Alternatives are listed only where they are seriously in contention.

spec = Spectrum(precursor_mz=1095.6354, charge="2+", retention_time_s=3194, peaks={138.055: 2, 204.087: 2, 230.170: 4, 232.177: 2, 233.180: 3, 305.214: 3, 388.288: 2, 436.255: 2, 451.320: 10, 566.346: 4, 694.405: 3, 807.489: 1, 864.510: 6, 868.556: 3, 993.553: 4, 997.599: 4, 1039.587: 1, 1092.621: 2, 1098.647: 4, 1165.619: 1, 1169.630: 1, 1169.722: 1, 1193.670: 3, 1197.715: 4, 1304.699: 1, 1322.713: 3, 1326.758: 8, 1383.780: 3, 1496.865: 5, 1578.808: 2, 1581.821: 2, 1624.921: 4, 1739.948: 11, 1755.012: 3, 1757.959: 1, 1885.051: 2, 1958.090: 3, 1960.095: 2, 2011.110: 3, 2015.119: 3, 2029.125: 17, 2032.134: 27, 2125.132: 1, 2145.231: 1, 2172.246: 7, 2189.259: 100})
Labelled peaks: 305.21 = tag ion | 436.26 = b1 | 451.32 = y1 | 566.35 = y2 | 694.41 = y3 | 807.49 = y4 | 864.51 = y5 | 868.56 = b2 | 993.55 = y6 | 997.60 = b3 | 1092.62 = y7 | 1098.65 = b4 | 1169.72 = a5 | 1193.67 = y8 | 1197.72 = b5 | 1304.70 = y9-H2O | 1322.71 = y9 | 1326.76 = b6 | 1383.78 = b7 | 1496.87 = b8 | 1624.92 = b9 | 1739.95 = b10 | 1755.01 = y10
Possible sequences:
  [+304.2071]-MK[+304.2071]ETVEGLQDK[+304.2071] - 0.99
Chemical formula: C77[13C]21H167N17[15N]6O29S
Calculated monoisotopic mass: 2189.2547 Da
Mass error: +0.7 ppm
Bonds covered: 10 of 10
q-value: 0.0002
Protein: CAP-Gly domain-containing linker protein 2 (Clip2, O55156)
Location: 821-831

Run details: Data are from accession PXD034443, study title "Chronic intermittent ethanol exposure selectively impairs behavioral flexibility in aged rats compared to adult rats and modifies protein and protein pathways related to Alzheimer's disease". Biological source: Rattus norvegicus. Sample details: material: hippocampus; time: aged (70 weeks old at start); tmt mix: ethanol gavage and water gavage rats; fraction: 17. Cleaved with trypsin. Which instrument? Q Exactive HF.